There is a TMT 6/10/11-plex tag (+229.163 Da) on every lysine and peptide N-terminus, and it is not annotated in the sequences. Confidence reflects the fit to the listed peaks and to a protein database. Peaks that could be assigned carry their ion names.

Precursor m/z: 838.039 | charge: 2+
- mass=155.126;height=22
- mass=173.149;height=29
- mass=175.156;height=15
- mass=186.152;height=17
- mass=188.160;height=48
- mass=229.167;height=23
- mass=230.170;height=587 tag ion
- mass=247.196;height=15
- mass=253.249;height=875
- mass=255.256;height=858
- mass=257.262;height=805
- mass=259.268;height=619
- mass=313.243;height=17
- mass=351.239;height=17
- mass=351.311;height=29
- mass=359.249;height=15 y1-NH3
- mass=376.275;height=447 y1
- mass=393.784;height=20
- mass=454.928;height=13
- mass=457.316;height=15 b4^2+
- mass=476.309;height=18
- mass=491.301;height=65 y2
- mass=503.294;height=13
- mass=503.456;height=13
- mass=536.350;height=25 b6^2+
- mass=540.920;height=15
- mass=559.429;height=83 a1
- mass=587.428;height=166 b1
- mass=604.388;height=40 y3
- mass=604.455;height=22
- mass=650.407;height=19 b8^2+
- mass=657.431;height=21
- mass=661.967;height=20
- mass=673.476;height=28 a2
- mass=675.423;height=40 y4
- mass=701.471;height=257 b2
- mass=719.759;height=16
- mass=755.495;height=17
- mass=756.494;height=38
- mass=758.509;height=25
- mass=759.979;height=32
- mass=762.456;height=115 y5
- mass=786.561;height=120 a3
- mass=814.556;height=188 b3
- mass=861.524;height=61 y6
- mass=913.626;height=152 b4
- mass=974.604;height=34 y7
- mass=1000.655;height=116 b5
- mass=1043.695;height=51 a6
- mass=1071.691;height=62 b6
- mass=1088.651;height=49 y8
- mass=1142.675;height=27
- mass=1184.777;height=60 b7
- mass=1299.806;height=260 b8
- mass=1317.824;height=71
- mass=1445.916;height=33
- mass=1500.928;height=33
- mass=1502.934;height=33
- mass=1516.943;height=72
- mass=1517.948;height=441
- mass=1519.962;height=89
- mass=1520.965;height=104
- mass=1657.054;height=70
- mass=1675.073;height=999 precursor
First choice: KNIVSALDK (99%)
Modified residues: only the fixed ones
Share of listed intensity explained: 47%
Backbone bonds with an ion: 8 of 8
Protein: p54 protein (p54, O49927)
Species: Pisum sativum
Order not fixed by the main ion series: none

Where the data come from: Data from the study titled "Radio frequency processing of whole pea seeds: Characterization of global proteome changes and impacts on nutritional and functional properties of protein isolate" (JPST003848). The sample was prepared from Lathyrus oleraceus subsp. oleraceus. Sample details: material: seed protein isolate. Proteins were proteolysed with trypsin. MS/MS acquired on Q Exactive.